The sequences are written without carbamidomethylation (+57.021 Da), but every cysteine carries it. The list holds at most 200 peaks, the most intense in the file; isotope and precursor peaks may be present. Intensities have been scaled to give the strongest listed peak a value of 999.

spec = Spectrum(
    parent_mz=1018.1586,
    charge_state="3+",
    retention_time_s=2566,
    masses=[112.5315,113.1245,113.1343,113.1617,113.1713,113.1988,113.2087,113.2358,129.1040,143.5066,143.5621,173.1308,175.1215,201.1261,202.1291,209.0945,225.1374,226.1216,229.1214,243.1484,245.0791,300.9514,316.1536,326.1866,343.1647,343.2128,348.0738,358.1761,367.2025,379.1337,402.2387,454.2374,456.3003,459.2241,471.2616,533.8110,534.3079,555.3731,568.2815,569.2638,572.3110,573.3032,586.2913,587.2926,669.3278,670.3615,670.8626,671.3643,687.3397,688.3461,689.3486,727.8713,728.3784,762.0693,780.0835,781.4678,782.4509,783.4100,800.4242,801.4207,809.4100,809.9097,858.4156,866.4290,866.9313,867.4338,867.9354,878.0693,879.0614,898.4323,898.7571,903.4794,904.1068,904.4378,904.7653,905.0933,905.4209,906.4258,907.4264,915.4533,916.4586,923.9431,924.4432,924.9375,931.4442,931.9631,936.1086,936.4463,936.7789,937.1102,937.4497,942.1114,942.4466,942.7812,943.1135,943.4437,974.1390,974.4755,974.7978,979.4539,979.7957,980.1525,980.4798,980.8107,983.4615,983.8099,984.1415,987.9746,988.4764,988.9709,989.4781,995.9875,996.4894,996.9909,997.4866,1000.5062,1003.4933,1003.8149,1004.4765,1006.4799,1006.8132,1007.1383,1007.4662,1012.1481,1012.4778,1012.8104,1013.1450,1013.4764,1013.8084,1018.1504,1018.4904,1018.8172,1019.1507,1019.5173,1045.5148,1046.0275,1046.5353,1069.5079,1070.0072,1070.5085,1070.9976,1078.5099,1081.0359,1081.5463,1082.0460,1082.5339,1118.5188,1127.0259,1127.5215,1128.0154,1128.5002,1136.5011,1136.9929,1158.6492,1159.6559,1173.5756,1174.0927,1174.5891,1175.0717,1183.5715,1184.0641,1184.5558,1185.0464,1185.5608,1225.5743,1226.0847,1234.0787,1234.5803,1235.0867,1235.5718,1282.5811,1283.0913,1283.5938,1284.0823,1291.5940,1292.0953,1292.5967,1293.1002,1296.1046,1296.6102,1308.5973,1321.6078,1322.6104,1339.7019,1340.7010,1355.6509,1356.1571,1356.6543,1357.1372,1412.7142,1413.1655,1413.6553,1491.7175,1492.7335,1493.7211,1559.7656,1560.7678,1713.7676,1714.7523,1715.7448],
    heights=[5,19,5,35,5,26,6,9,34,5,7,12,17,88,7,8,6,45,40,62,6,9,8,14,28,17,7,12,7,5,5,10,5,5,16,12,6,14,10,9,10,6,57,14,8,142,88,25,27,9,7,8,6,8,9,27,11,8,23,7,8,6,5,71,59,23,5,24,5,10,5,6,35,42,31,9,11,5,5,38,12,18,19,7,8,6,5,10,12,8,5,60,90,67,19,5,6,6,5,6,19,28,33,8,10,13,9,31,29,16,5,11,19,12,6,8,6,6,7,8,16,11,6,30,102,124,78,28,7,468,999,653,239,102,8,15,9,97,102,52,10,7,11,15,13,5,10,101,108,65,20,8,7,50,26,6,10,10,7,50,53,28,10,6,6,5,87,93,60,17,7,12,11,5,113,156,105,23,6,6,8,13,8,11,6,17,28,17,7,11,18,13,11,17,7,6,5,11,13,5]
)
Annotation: [(175.12, "y1"), (201.13, "a2"), (202.13, "a2 13C"), (229.12, "b2"), (243.15, "NK internal"), (326.19, "y3-NH3"), (343.16, "b3"), (343.21, "y3"), (358.18, "NKD internal"), (454.24, "b4-NH3"), (456.30, "y4"), (459.22, "NKDT internal"), (471.26, "b4"), (533.81, "y9++"), (534.31, "y9++ 13C"), (555.37, "y5"), (568.28, "b5-H2O"), (569.26, "b5-NH3"), (586.29, "b5"), (587.29, "b5 13C"), (669.33, "b6-H2O"), (670.36, "y12++"), (670.86, "y12++ 13C"), (671.36, "y12++ 13C2"), (687.34, "b6"), (688.35, "b6 13C"), (689.35, "b6 13C2"), (727.87, "y13++"), (728.38, "y13++ 13C"), (781.47, "y7"), (800.42, "b7"), (801.42, "b7 13C"), (809.41, "y14++"), (809.91, "y14++ 13C"), (866.43, "y15++"), (866.93, "y15++ 13C"), (867.43, "y15++ 13C2"), (867.94, "y15++ 13C3"), (898.43, "b8-NH3"), (904.11, "y23+++"), (904.44, "y23+++ 13C"), (904.77, "y23+++ 13C2"), (905.09, "y23+++ 13C3"), (915.45, "b8"), (916.46, "b8 13C"), (923.94, "y16++"), (924.44, "y16++ 13C"), (924.94, "y16++ 13C2"), (942.11, "y24+++"), (942.45, "y24+++ 13C"), (942.78, "y24+++ 13C2"), (943.11, "y24+++ 13C3"), (979.45, "y17-NH3++"), (987.97, "y17++"), (988.48, "y17++ 13C"), (988.97, "y17++ 13C2"), (989.48, "y17++ 13C3"), (1012.15, "parent-H2O+++"), (1012.48, "parent-NH3+++"), (1012.81, "parent-NH3+++ 13C"), (1013.15, "parent-NH3+++ 13C2"), (1013.48, "parent-NH3+++ 13C3"), (1018.15, "parent+++"), (1018.49, "parent+++ 13C"), (1018.82, "parent+++ 13C2"), (1019.15, "parent+++ 13C3"), (1069.51, "y18++"), (1070.01, "y18++ 13C"), (1070.51, "y18++ 13C2"), (1078.51, "b9"), (1127.03, "y19++"), (1127.52, "y19++ 13C"), (1128.02, "y19++ 13C2"), (1136.50, "b19++"), (1136.99, "b19++ 13C"), (1183.57, "y20++"), (1184.06, "y20++ 13C"), (1184.56, "y20++ 13C2"), (1225.57, "y21-NH3++"), (1226.08, "y21-NH3++ 13C"), (1234.08, "y21++"), (1234.58, "y21++ 13C"), (1235.09, "y21++ 13C2"), (1283.09, "y22-NH3++"), (1283.59, "y22-NH3++ 13C"), (1291.59, "y22++"), (1292.10, "y22++ 13C"), (1292.60, "y22++ 13C2"), (1293.10, "y22++ 13C3"), (1321.61, "b11"), (1322.61, "b11 13C"), (1339.70, "y12"), (1340.70, "y12 13C"), (1355.65, "y23++"), (1356.16, "y23++ 13C"), (1356.65, "y23++ 13C2")]
Proposed sequence: DINKDTIDYQDNYDGSEREPEVLPAR 99%
PTMs: none
Theoretical neutral mass: 3051.4058 Da
Share of listed intensity explained: 82%
Bond coverage: 19 of 25
Protein match: DNA gyrase subunit A (gyrA, A0AAW9K1X2)
Location: 138-163
Taxon: Carnobacterium maltaromaticum
Measured neutral mass: 3051.454 Da
Stretches of unproven order: D1-I2, G15-E17, R18-E19, P20-E21, P24-A25

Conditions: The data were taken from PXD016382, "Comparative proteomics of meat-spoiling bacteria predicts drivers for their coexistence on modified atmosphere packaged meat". Experimental condition: material: bacterial cells; medium: meat simulation medium; time: exponential growth phase. Proteolysis was carried out with trypsin. Fragment spectra were generated by HCD and measured on Q Exactive HF-X.